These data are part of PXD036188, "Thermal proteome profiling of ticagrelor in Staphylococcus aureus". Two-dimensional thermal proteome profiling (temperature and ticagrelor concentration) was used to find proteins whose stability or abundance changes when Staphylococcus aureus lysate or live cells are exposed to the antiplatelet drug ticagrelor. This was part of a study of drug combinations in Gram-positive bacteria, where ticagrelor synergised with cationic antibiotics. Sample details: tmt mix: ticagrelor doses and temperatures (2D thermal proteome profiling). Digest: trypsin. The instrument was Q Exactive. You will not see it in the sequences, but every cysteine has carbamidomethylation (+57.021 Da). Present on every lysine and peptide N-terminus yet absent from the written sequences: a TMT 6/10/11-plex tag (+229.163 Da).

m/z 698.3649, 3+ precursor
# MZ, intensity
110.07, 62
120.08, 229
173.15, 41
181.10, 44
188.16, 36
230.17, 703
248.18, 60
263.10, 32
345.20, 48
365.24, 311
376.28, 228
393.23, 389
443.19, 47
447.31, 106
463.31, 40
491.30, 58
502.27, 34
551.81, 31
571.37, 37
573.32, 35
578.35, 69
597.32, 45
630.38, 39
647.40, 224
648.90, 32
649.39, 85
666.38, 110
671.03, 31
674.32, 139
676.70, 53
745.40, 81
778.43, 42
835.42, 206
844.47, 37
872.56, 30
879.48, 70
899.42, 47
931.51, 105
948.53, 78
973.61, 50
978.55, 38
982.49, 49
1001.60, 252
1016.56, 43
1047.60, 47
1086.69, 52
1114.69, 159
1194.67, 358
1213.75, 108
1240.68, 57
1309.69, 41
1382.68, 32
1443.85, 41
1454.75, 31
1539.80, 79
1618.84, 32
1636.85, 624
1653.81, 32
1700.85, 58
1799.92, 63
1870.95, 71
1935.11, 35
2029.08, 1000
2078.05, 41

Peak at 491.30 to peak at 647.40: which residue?
The gap comes to 156.10. The residue that fits is arginine (R), residue mass 156.10.

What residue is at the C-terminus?
K = lysine.

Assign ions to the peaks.
mz,ion
376.28,y1+ +K
491.30,y2+ +D
647.40,y3+ +R
948.53,y6+ +SVD
1047.60,y7+ +V
1194.67,y8+ +F
1309.69,y9+ +D
1700.85,y12+ +PM[+15.9949]F
393.23,b1+ +Y
899.42,b5+
630.38,y3-NH3+
745.40,y4-NH3+
844.47,y5-NH3+
931.51,y6-NH3+
1539.80,y11-CH4SO+
1636.85,y12-CH4SO+
573.32,b3-CH4SO+
835.42,b5-CH4SO+
982.49,b6-CH4SO+
1382.68,b10-CH4SO+
1653.81,b12-CH4SO+
365.24,a1+
120.08,F immonium
230.17,tag ion

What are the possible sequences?
YPM[+15.9949]FDFVSVDRDK - high